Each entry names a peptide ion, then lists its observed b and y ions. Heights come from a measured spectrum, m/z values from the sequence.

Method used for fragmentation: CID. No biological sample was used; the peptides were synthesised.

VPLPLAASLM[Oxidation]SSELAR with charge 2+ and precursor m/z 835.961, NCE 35
246.156,1 (y2)
310.213,8 (b3)
359.240,4 (y3)
407.265,1 (b4)
461.737,1 (y8^2)
488.283,4 (y4)
520.349,6 (b5)
540.771,1 (y10^2)
575.315,6 (y5)
576.290,2 (y11^2)
591.386,10 (b6)
632.832,1 (y12^2)
662.347,22 (y6)
662.424,22 (b7)
681.358,100 (y13^2)
737.900,25 (y14^2)
749.456,2 (b8)
786.427,13 (y15^2)
809.382,20 (y7)
862.540,2 (b9)
922.466,14 (y8)
1009.498,44 (y9)
1009.575,44 (b10)
1080.535,40 (y10)
1096.607,1 (b11)
1151.573,28 (y11)
1183.639,1 (b12)
1264.657,6 (y12)
1312.682,2 (b13)
1361.709,51 (y13)
1425.766,1 (b14)
1474.793,8 (y14)
1496.803,2 (b15)
1571.846,1 (y15)

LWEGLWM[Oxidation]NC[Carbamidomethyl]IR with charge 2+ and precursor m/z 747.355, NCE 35
288.203,5 (y2)
300.171,24 (b2)
355.160,1 (y5^2)
429.213,12 (b3)
448.199,16 (y6^2)
448.234,16 (y3)
486.235,6 (b4)
504.741,3 (y7^2)
533.252,2 (y8^2)
562.277,32 (y4)
597.773,37 (y9^2)
599.319,21 (b5)
690.813,22 (y10^2)
709.312,40 (y5)
785.398,11 (b6)
895.391,100 (y6)
932.433,12 (b7)
1008.475,12 (y7)
1046.476,8 (b8)
1065.497,69 (y8)
1194.539,57 (y9)
1206.507,3 (b9)
1319.591,13 (b10)

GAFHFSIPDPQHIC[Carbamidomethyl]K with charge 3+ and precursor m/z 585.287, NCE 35
207.100,1 (b4^2)
276.134,1 (b3)
279.147,2 (y4^2)
307.143,9 (y2)
324.150,1 (b6^2)
343.176,1 (y5^2)
380.692,1 (b7^2)
391.703,100 (y6^2)
413.193,5 (b4)
420.228,7 (y3)
429.219,1 (b8^2)
449.216,1 (y7^2)
486.732,1 (b9^2)
497.742,74 (y8^2)
535.259,1 (b10^2)
554.284,5 (y9^2)
557.286,18 (y4)
560.262,9 (b5)
597.800,3 (y10^2)
599.288,1 (b11^2)
647.294,7 (b6)
667.817,5 (b12^2)
671.335,13 (y11^2)
685.345,3 (y5)
724.359,6 (b13^2)
739.864,9 (y12^2)
760.378,36 (b7)
782.398,24 (y6)
804.375,10 (b14^2)
813.398,5 (y13^2)
857.430,1 (b8)
897.425,4 (y7)
972.457,46 (b9)
994.477,9 (y8)
1069.510,1 (b10)
1107.562,1 (y9)
1194.594,1 (y10)
1197.569,1 (b11)
1341.662,1 (y11)

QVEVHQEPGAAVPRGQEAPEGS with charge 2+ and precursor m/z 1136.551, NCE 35
389.167,6 (y4)
456.245,1 (b4)
460.204,4 (y5)
589.246,1 (y6)
593.304,5 (b5)
599.297,1 (y12^2)
623.315,1 (b12^2)
634.815,1 (y13^2)
671.841,1 (b13^2)
711.852,1 (y15^2)
717.305,1 (y7)
721.363,5 (b6)
749.892,1 (b14^2)
774.326,2 (y8)
778.402,1 (b15^2)
840.403,2 (y17^2)
842.432,1 (b16^2)
850.405,15 (b7)
906.953,4 (b17^2)
908.932,34 (y18^2)
930.428,2 (y9)
942.472,15 (b18^2)
947.458,1 (b8)
958.466,25 (y19^2)
990.998,1 (b19^2)
1004.480,1 (b9)
1022.988,14 (y20^2)
1027.480,82 (y10)
1055.519,15 (b20^2)
1072.522,9 (y21^2)
1075.517,22 (b10)
1126.549,14 (y11)
1146.554,2 (b11)
1197.586,12 (y12)
1245.622,14 (b12)
1268.623,4 (y13)
1325.644,3 (y14)
1342.675,1 (b13)
1422.697,100 (y15)
1498.776,2 (b14)
1551.740,24 (y16)
1555.798,1 (b15)
1679.798,11 (y17)
1683.856,1 (b16)
1812.899,2 (b17)
1816.857,5 (y18)

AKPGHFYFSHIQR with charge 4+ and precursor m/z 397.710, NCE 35
152.092,1 (y2^2)
175.119,1 (y1)
185.112,1 (y4^3)
200.139,3 (b2)
208.634,1 (y3^2)
213.452,1 (b6^3)
214.122,1 (y5^3)
246.140,1 (b5^2)
263.145,1 (y6^3)
277.164,1 (y4^2)
303.178,1 (y2)
316.829,1 (b8^3)
317.500,1 (y7^3)
319.674,1 (b6^2)
320.680,1 (y5^2)
345.840,1 (b9^3)
354.214,1 (b4)
366.522,1 (y8^3)
391.526,2 (b10^3)
401.206,1 (b7^2)
412.209,3 (y9^3)
416.262,1 (y3)
431.216,1 (y10^3)
463.567,100 (y11^3)
475.746,2 (y7^2)
491.272,4 (b5)
506.265,1 (y12^3)
518.256,1 (b9^2)
549.280,3 (y8^2)
553.320,1 (y4)
586.785,1 (b10^2)
617.809,1 (y9^2)
638.341,1 (b6)
640.353,1 (y5)
646.320,1 (y10^2)
707.357,1 (b12^2)
787.421,1 (y6)

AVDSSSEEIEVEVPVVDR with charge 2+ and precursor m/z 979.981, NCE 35
286.140,1 (b3)
290.146,1 (y2)
373.172,1 (b4)
389.214,3 (y3)
460.204,1 (b5)
488.283,1 (y4)
521.282,1 (y9^2)
547.236,1 (b6)
585.336,100 (y5)
642.346,1 (y11^2)
676.278,2 (b7)
684.404,30 (y6)
750.383,1 (y13^2)
793.899,1 (y14^2)
805.321,5 (b8)
813.446,38 (y7)
837.415,1 (y15^2)
894.929,1 (y16^2)
912.515,23 (y8)
918.405,17 (b9)
944.463,1 (y17^2)
1041.557,26 (y9)
1047.448,15 (b10)
1146.516,22 (b11)
1154.642,9 (y10)
1275.559,27 (b12)
1283.684,6 (y11)
1374.627,48 (b13)
1412.727,2 (y12)
1471.680,1 (b14)
1499.759,2 (y13)
1570.748,3 (b15)
1586.791,1 (y14)
1669.817,5 (b16)
1784.844,1 (b17)
1788.850,1 (y16)

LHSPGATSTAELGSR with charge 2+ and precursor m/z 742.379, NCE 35
251.150,18 (b2)
262.151,1 (y2)
319.172,1 (y3)
332.674,1 (b7^2)
338.182,18 (b3)
367.196,1 (y7^2)
432.257,3 (y4)
435.235,1 (b4)
461.235,1 (y9^2)
462.233,1 (b10^2)
492.257,1 (b5)
496.754,1 (y10^2)
525.265,1 (y11^2)
561.299,1 (y5)
563.294,1 (b6)
573.791,4 (y12^2)
583.296,1 (b12^2)
611.807,1 (b13^2)
617.307,18 (y13^2)
632.336,2 (y6)
655.323,1 (b14^2)
664.341,1 (b7)
685.837,8 (y14^2)
733.384,100 (y7)
751.373,1 (b8)
820.416,3 (y8)
852.421,1 (b9)
921.464,6 (y9)
923.458,1 (b10)
992.501,1 (y10)
1049.522,2 (y11)
1052.501,2 (b11)
1146.575,67 (y12)
1165.585,1 (b12)
1222.606,1 (b13)
1233.607,37 (y13)
1309.638,1 (b14)
1370.666,1 (y14)

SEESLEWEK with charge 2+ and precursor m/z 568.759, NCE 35
217.082,32 (b2)
276.155,4 (y2)
296.142,1 (y4^2)
346.124,12 (b3)
352.684,1 (y5^2)
396.200,1 (y6^2)
433.157,6 (b4)
460.722,4 (y7^2)
462.235,24 (y3)
525.243,4 (y8^2)
546.241,15 (b5)
591.277,36 (y4)
675.283,10 (b6)
704.361,17 (y5)
791.393,47 (y6)
861.362,4 (b7)
920.436,100 (y7)
990.405,9 (b8)
1049.479,1 (y8)

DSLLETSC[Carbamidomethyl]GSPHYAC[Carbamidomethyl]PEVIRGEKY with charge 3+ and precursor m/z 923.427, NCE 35
310.176,2 (y2)
316.150,13 (b3)
383.216,2 (y6^2)
429.234,13 (b4)
432.751,2 (y7^2)
439.219,2 (y3)
496.240,6 (y4)
497.272,2 (y8^2)
545.798,33 (y9^2)
558.277,12 (b5)
625.814,27 (y10^2)
652.341,12 (y5)
659.325,10 (b6)
661.332,15 (y11^2)
724.312,5 (b13^2)
742.864,29 (y12^2)
746.357,6 (b7)
765.425,15 (y6)
811.393,23 (y13^2)
839.845,4 (b15^2)
859.920,100 (y14^2)
864.494,16 (y7)
888.372,12 (b16^2)
903.436,16 (y15^2)
906.387,13 (b8)
931.946,47 (y16^2)

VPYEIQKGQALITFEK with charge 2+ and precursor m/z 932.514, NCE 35
276.155,2 (y2)
360.192,3 (b3)
423.224,14 (y3)
458.250,1 (b8^2)
475.271,4 (y8^2)
489.234,21 (b4)
522.280,1 (b9^2)
524.271,48 (y4)
567.830,2 (y10^2)
602.318,20 (b5)
614.340,4 (b11^2)
637.356,23 (y5)
670.882,4 (b12^2)
688.401,11 (y12^2)
721.406,4 (b13^2)
730.377,34 (b6)
750.440,18 (y6)
752.922,26 (y13^2)
794.940,5 (b14^2)
821.477,23 (y7)
834.454,37 (y14^2)
858.472,38 (b7)
859.462,36 (b15^2)
882.980,87 (y15^2)
915.493,28 (b8)
949.535,7 (y8)
1006.557,100 (y9)
1043.552,17 (b9)
1114.589,11 (b10)
1134.652,44 (y10)
1227.673,21 (b11)
1262.710,28 (y11)
1340.757,46 (b12)
1375.794,19 (y12)
1441.805,11 (b13)
1504.837,8 (y13)
1588.873,6 (b14)
1667.900,7 (y14)
1717.916,4 (b15)
1764.953,1 (y15)